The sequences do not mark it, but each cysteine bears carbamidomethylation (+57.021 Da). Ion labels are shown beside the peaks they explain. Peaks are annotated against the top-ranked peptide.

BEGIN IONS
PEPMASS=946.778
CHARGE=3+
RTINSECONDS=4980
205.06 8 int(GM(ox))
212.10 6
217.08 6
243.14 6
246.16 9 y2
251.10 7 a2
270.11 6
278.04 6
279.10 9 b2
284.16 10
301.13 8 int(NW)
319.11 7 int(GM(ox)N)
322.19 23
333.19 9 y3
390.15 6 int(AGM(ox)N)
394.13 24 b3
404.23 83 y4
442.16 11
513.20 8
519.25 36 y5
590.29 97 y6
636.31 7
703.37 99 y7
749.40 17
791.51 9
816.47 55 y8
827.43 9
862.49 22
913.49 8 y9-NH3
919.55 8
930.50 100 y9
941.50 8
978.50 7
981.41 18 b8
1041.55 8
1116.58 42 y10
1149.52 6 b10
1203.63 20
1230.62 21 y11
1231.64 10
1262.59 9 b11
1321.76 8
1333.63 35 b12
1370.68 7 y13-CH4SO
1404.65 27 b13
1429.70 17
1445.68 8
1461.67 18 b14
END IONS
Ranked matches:
  YDDYNGPRPALAAGM(ox)NWNLLADASAR | 99%
Modifications: oxidation on M15
Formula: C123H184N36O40S
Calculated mass: 2837.3191 Da
Matched intensity: 76%
Bond coverage: 18 of 25

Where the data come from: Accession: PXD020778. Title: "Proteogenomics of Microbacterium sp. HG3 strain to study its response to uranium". Source organism: Microbacterium sp. Conditions of this sample: strain: HG3. Peptides were produced with trypsin as the protease. Acquired on Q Exactive HF.